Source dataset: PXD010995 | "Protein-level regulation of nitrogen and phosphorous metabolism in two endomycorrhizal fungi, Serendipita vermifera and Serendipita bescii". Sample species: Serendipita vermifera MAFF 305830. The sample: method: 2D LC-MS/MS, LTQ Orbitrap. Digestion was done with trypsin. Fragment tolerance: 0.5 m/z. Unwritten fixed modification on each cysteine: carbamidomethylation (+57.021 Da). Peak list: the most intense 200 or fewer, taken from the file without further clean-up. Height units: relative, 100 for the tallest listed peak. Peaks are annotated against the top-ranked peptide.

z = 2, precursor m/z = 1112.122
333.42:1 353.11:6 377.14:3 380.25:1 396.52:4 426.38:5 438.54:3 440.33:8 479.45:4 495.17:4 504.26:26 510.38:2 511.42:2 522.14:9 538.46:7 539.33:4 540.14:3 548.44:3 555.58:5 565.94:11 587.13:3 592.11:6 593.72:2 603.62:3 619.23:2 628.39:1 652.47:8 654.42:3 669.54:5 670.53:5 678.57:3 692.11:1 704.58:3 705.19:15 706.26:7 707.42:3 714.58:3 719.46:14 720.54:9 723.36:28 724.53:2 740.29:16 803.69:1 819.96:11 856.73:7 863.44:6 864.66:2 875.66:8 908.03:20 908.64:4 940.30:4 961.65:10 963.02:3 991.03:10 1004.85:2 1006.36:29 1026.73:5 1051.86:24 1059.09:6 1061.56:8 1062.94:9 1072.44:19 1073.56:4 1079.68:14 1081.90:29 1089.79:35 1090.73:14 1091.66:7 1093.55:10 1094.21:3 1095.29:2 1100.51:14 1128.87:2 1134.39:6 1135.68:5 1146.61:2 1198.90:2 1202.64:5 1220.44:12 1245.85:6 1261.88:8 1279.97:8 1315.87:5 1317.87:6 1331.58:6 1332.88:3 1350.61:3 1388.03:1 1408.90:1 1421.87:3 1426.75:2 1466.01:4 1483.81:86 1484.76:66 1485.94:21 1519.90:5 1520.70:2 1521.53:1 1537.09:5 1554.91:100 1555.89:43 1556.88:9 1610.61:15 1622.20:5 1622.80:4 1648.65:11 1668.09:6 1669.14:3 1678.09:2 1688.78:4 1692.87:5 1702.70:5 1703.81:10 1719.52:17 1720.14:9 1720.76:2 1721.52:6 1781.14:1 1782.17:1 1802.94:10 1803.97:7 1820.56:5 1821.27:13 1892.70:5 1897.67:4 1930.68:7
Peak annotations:
504.26 → y4
961.65 → y9
1089.79 → y10 +Q
1202.64 → y11 +I
1315.87 → y12 +L
1483.81 → y14 +PA
1554.91 → y15 +A
1668.09 → y16 +I
740.29 → b7
908.64 → b9 +PA
1519.90 → b15
1720.14 → b17 +TV
1072.44 → y10-NH3
652.47 → b6-NH3
723.36 → b7-NH3
1331.58 → b13-H2O
1802.94 → b18-H2O
724.53 → b7-NH3 iso1
1073.56 → y10-NH3 iso1
1090.73 → y10 iso1
1484.76 → y14 iso1
1520.70 → b15 iso1
1555.89 → y15 iso1
1669.14 → y16 iso1
Shortlist: {"NVNDIIAPALIQSGLTVTQQK": "secure, 99%"}
Cleavages seen: 9 of 20
Observed mass: 2222.229 Da
Stretches of unproven order: N1-I5, P8-A9, S13-L15, T16-V17, T18-K21